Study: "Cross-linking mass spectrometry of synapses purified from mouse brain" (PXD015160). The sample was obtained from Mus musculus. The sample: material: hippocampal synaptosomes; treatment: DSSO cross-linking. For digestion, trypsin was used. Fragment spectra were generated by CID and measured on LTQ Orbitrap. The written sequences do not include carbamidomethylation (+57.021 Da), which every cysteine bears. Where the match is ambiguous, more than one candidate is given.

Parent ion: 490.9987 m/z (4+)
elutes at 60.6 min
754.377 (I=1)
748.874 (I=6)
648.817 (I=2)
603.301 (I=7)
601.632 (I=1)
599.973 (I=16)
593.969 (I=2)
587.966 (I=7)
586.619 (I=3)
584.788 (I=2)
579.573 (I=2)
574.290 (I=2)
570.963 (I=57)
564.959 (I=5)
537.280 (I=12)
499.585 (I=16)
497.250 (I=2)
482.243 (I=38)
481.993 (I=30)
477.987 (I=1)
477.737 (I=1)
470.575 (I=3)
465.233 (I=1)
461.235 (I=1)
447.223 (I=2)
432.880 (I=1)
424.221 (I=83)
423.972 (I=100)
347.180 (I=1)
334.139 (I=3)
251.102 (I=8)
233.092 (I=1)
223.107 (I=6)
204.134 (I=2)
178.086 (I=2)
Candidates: {"YSTISLQEDRLGHAGEGK": "99%"}
Formula: C83H133N25O30
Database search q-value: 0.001
Protein match: Hyccin 2 (Hycc2, Q8C729)
Neutral mass: 1959.966 Da
Order not fixed by the main ion series: D9-H13, A14-E16, G17-K18
Peak identities:
570.963  y16+++
599.973  y17+++
499.585  y14+++
537.280  y15+++
251.102  b2
223.107  a2
748.874  y14++
586.619  b16+++
470.575  y13+++
334.139  b3-H2O
204.134  y2
648.817  y12++
584.788  y11++
447.223  b4-H2O
461.235  y5
465.233  b4
432.880  y12+++
233.092  b2-H2O
347.180  y10+++